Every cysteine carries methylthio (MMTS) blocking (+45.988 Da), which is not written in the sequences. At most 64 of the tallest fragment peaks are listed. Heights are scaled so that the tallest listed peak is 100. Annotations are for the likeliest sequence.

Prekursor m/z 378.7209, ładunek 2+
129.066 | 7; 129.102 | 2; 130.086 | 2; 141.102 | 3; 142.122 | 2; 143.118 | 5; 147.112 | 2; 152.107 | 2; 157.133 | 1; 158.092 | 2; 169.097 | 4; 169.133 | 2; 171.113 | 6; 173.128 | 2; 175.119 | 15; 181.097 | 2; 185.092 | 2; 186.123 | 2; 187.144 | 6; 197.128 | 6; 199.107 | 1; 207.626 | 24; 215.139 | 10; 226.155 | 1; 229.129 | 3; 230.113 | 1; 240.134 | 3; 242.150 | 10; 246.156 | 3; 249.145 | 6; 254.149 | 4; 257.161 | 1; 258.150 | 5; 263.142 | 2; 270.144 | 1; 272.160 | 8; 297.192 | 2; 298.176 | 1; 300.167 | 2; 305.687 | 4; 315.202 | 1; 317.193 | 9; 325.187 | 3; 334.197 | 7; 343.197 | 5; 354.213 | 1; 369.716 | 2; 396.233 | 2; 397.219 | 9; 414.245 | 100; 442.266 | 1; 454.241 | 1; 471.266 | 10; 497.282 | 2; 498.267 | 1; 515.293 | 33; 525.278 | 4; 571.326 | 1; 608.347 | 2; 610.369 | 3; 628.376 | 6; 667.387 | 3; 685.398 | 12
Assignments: 129.066 is b2, 141.102 is int PA-CO, 143.118 is int GL-CO, 158.092 is y1-NH3, 169.097 is int PA, 171.113 is int GL, 175.119 is y1, 181.097 is int TP-H2O, 187.144 is int LT-CO, 197.128 is int LT-H2O, 199.107 is int TP, 207.626 is y4 2+, 215.139 is int LT, 229.129 is y2-NH3, 240.134 is int PAA, 242.150 is b3, 246.156 is y2, 249.145 is y5-H2O 2+, 254.149 is int GLT-H2O, 258.150 is y5 2+, 270.144 is int TPA, 272.160 is int GLT, 300.167 is y3-NH3, 305.687 is y6-H2O 2+, 315.202 is a4, 317.193 is y3, 325.187 is b4-H2O, 334.197 is y7-H2O 2+, 343.197 is b4, 369.716 is parent-H2O 2+, 396.233 is y4-H2O, 397.219 is y4-NH3, 414.245 is y4, 497.282 is y5-H2O, 498.267 is y5-NH3, 515.293 is y5, 610.369 is y6-H2O, 628.376 is y6, 667.387 is y7-H2O, 685.398 is y7
Matches: {"AGLTPAAR": "99%"}
PTMs: none
Elemental formula: C32H57N11O10
Calculated mass: 755.4290 Da
Error: -2.3 ppm
Explained intensity: 88%
Cleavages seen: 7 of 7
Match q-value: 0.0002
Residues whose order the peaks leave open: none

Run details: Derived from Marchantia polymorpha. Digestion was done with trypsin. MS instrument: Orbitrap Exploris 480 | fragmentation: HCD.